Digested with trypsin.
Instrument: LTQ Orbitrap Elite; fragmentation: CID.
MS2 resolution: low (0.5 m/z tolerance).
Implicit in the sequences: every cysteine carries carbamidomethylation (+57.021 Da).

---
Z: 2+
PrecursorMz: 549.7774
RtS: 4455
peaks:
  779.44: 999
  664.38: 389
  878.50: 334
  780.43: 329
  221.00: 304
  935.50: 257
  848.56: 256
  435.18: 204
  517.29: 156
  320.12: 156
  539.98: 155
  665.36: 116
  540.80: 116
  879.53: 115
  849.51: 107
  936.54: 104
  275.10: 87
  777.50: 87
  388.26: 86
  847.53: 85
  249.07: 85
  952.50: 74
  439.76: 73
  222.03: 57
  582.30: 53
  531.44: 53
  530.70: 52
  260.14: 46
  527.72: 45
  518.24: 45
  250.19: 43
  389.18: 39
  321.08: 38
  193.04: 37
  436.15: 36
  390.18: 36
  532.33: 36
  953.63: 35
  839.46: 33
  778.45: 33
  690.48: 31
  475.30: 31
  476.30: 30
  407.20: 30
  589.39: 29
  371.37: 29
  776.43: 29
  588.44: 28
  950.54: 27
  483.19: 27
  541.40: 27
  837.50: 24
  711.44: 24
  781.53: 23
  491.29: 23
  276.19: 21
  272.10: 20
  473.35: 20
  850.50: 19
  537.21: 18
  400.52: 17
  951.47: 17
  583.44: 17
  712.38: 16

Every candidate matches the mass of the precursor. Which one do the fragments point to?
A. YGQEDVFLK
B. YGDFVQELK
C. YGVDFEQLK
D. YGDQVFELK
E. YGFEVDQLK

C = YGVDFEQLK. b and y ions matched in the spectrum: 8 for A, 11 for B, 16 for C, 8 for D and 9 for E.

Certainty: very high, 99%
Fragment assignments:
193.04: a2
221.00: b2
260.14: y2
320.12: b3
388.26: y3
407.20: a4
435.18: b4
436.15: b4 13C
439.76: y7^2
517.29: y4
518.24: y4 13C
582.30: b5
583.44: b5 13C
664.38: y5
665.36: y5 13C
711.44: b6
779.44: y6
780.43: y6 13C
839.46: b7
878.50: y7
879.53: y7 13C
935.50: y8
936.54: y8 13C
952.50: b8
953.63: b8 13C